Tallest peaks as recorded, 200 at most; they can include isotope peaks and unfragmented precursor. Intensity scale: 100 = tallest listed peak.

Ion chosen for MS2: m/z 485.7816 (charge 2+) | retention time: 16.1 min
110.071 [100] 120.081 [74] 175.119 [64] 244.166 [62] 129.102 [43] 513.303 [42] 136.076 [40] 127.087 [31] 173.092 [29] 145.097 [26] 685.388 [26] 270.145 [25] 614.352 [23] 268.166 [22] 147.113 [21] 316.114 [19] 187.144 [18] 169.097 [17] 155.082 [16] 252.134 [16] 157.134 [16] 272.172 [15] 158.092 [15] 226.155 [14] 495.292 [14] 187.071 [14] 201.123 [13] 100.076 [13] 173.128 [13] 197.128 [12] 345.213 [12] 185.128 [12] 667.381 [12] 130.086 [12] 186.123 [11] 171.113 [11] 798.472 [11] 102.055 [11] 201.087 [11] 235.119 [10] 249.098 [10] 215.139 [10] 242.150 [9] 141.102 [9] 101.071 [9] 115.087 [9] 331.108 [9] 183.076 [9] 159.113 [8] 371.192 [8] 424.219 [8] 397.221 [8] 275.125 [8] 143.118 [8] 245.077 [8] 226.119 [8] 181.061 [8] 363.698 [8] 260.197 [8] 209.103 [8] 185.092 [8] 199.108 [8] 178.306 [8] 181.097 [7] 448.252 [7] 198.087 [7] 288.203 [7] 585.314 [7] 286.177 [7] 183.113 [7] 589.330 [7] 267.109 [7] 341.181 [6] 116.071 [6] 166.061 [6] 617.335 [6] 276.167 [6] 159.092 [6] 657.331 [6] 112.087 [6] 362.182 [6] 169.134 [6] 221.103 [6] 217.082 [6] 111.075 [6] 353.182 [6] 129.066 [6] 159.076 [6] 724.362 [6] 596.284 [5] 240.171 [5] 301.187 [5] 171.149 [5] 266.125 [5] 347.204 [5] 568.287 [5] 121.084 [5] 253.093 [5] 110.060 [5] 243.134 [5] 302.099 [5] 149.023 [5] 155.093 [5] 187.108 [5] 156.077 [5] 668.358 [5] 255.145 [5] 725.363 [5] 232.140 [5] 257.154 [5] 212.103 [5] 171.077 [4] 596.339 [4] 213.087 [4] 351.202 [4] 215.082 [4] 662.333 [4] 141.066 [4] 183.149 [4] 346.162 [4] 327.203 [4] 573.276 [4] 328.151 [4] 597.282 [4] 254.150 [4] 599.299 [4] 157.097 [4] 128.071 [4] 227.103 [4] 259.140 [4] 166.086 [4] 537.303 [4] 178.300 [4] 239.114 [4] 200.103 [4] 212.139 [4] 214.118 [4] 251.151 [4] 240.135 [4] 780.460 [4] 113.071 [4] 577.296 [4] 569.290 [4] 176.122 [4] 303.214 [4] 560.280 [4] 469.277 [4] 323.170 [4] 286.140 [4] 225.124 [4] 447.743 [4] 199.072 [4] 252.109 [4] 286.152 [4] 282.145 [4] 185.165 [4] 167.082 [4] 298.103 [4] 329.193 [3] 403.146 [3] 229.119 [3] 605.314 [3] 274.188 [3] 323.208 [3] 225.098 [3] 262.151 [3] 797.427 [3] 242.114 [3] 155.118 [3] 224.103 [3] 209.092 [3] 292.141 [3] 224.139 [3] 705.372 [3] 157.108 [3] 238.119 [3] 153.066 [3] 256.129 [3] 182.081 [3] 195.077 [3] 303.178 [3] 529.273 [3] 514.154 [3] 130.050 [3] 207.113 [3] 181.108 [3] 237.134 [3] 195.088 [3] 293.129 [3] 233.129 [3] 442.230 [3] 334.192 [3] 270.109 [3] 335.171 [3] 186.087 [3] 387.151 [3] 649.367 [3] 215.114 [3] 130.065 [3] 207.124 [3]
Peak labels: 129.10: y1-H2O | 130.09: y1-NH3 | 145.10: a2 | 147.11: y1 | 155.08: b2-H2O | 173.09: b2 | 226.16: y2-H2O | 244.17: y2 | 252.13: ATP-H2O internal | 257.15: y5++ | 268.17: b3-H2O | 270.15: ATP internal | 286.18: b3 | 327.20: y3-H2O | 334.19: y7-H2O++ | 341.18: ATPA internal | 345.21: y3 | 371.19: TPAT internal | 495.29: y5-H2O | 513.30: y5 | 537.30: b6-H2O | 596.34: y6-H2O | 614.35: y6 | 667.38: y7-H2O | 668.36: y7-NH3 | 685.39: y7 | 780.46: y8-H2O | 798.47: y8
ID: ATLATPATPK (0.99)
Modifications: none
Calculated monoisotopic mass: 969.5495 Da
Share of listed intensity explained: 27%
Bonds covered: 7 of 9
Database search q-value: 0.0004
Species: Scylla paramamosain
Measured neutral mass: 969.549 Da

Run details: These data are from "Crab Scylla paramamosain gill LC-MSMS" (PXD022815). Species: Scylla paramamosain. Digest: trypsin. Mass spectrometer: Orbitrap Fusion Lumos. Fragmentation method: HCD.